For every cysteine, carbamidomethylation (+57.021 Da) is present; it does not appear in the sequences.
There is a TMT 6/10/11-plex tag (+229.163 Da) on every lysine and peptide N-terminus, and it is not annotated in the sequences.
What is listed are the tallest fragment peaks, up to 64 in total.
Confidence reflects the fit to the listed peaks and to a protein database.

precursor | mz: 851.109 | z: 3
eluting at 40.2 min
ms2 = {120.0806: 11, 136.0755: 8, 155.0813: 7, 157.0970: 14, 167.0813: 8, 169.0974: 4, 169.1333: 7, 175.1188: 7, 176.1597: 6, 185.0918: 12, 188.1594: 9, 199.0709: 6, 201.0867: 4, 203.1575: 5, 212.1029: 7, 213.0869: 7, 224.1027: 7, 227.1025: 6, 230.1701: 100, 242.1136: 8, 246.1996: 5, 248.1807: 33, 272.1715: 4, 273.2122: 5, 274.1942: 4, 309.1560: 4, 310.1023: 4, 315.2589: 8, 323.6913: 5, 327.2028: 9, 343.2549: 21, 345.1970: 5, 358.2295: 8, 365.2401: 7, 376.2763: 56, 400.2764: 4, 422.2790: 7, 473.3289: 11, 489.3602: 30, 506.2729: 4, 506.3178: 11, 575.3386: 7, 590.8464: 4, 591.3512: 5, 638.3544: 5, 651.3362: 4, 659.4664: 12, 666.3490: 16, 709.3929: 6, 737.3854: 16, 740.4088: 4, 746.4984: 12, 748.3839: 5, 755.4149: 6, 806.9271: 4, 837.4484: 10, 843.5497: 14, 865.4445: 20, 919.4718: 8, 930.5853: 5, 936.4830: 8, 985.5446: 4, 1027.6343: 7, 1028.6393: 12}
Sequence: LYCAQAEGGSEEPSPSGILK
How sure: 99%
Modifications: only the fixed ones | Elemental formula: C105[13C]8H181N25[15N]2O37S | Monoisotopic mass: 2550.3041 Da | Intensity explained: 58% | Observed mass: 2550.305 Da | Stretches of unproven order: E7-E12, G17-I18
Peak labels: imm(Y) at 136.0755, int. PSG-H2O at 224.1027, cleaved tag at 230.1701, int. PSG at 242.1136, a_1 at 315.2589, b_1 at 343.2549, y_5-NH3^2 at 365.2401, y_1 at 376.2763, y_6^2 at 422.2790, y_2 at 489.3602, b_2 at 506.3178, a_3 at 638.3544, y_4 at 659.4664, b_3 at 666.3490, a_4 at 709.3929, b_4 at 737.3854, y_5 at 746.4984, a_5 at 837.4484, y_6 at 843.5497, b_5 at 865.4445, y_7 at 930.5853, b_6 at 936.4830, y_8 at 1027.6343

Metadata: The specimen is from Rattus norvegicus. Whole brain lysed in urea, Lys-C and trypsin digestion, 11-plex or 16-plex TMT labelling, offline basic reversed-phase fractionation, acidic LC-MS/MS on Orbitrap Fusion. Recorded for this sample: material: whole brain. Proteolysis was carried out with trypsin. Acquisition details: instrument Orbitrap Fusion, fragmentation HCD.